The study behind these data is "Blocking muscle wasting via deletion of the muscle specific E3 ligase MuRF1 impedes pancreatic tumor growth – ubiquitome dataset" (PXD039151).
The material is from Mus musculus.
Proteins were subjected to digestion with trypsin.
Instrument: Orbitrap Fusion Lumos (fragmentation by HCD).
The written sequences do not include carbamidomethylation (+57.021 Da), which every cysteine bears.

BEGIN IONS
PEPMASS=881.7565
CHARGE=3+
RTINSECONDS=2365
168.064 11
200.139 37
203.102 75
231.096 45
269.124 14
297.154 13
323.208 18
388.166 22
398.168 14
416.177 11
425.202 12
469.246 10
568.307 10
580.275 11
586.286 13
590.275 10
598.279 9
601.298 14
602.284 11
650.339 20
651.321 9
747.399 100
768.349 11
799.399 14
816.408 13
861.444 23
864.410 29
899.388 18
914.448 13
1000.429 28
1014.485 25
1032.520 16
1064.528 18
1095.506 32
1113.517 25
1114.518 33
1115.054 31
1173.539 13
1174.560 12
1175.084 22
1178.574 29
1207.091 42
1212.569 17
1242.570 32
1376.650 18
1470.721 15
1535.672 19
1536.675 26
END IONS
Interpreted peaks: 425.20 [y3 +YDK], 650.34 [y5 +PK], 747.40 [y6 +P], 861.44 [y7 +N], 1095.51 [y9 +SM(ox)], 1242.57 [y10 +F], 1014.49 [y17^2], 1178.57 [y21^2], 1207.09 [y22^2 +G], 231.10 [b2 +TE], 416.18 [b5 +GGA], 816.41 [b9], 1174.56 [b12 +KDD], 1175.08 [y22-CH4SO^2], 398.17 [b5-H2O], 598.28 [b7-H2O], 203.10 [a2], 323.21 [int. PPK], 601.30 [int. PPKYD]
Shortlist:
1. TEGGATVTVKDDQVFSM(ox)NPPKYDK, high, 99%
Formula: C114H179N29O41S
Calculated monoisotopic mass: 2642.2534 Da
Precursor error: -2.2 ppm
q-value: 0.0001
From protein: Myosin-4 (Myh4, Q5SX39)
Protein positions: 64-87
Order not fixed by the main ion series: T1-E2, G4-A5, T6-V7, T8-V9, K10-D12, Q13-V14, S16-M17, P20-K21, Y22-K24